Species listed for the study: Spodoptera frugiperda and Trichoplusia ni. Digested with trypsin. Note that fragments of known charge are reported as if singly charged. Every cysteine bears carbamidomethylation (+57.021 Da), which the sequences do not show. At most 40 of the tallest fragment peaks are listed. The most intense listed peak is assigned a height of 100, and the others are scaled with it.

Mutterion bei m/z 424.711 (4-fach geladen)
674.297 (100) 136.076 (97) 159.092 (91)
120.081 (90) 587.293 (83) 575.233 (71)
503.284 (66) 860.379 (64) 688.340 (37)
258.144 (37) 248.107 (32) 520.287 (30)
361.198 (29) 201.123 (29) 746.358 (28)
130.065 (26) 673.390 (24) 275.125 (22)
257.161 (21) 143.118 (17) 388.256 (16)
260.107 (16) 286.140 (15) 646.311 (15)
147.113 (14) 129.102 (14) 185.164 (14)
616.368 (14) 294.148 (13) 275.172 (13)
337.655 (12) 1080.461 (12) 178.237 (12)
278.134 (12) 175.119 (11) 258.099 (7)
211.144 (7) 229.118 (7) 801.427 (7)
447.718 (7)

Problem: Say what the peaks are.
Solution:
129.102,y1-H2O
136.076,imm. Y
147.113,y1
159.092,imm. W
201.123,EV-CO internal
229.118,EV internal
257.161,y2-H2O
258.144,y2-NH3
275.125,b2
275.172,y2
286.140,GEV internal
337.655,b6²⁺
388.256,y3
503.284,y4
575.233,b5
616.368,y5
646.311,a6
673.390,y6
674.297,b6
860.379,b7
1080.461,b9

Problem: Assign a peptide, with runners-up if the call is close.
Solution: HHNGEVWYGIDIQK, 0.98